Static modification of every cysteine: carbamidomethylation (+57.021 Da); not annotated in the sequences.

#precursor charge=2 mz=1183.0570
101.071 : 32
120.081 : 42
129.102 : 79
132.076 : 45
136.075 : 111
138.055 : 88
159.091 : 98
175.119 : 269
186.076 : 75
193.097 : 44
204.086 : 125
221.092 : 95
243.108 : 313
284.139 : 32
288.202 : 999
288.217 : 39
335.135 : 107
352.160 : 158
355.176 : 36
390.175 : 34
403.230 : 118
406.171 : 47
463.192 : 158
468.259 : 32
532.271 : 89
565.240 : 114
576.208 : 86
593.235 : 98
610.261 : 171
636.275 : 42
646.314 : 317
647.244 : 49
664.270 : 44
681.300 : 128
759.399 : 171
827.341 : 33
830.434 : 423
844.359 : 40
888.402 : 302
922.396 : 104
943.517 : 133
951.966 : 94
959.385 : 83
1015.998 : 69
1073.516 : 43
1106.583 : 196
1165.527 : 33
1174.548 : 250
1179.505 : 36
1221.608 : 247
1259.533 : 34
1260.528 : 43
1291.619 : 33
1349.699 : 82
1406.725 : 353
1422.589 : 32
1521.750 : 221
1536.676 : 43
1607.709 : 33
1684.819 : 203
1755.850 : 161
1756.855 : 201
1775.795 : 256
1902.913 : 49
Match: GYNQFAYDGKDYIALNEDLR
Reliability: confident
PTMs: none
Elemental formula: C106H153N27O35
Calculated monoisotopic mass: 2364.1022 Da
Mass error: -1.2 ppm
Share of listed intensity explained: 76%
Cleavages seen: 18 of 19
Neutral mass: 2364.099 Da
Order taken from the database: G1-Y2
Peak identities: 175.119 is y1; 288.202 is y2; 403.230 is y3; 532.271 is y4; 646.314 is y5; 759.399 is y6; 830.434 is y7; 943.517 is y8; 1106.583 is y9; 1221.608 is y10; 1349.699 is y11; 1406.725 is y12; 1521.750 is y13; 1684.819 is y14; 1755.850 is y15; 1902.913 is y16; 951.966 is y16^2; 1015.998 is y17^2; 221.092 is b2; 335.135 is b3; 463.192 is b4; 610.261 is b5; 681.300 is b6; 844.359 is b7; 959.385 is b8; 1259.533 is b11; 1422.589 is b12; 593.235 is b5-NH3; 664.270 is b6-NH3; 827.341 is b7-NH3; 193.097 is a2; 1174.548 is prec-NH3^2; 243.108 is internal-NQ; 390.175 is internal-NQF; 406.171 is internal-YNQ; 101.071 is immonium Q; 120.081 is immonium F; 136.075 is immonium Y; 1260.528 is b11 isotope; 1756.855 is y15 isotope

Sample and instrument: Sample: Homo sapiens. Conditions of this sample: method: strong cation exchange fractionation; extract: strong cation exchange peptide fraction; fraction: SCX fraction 5. Fragmented by HCD.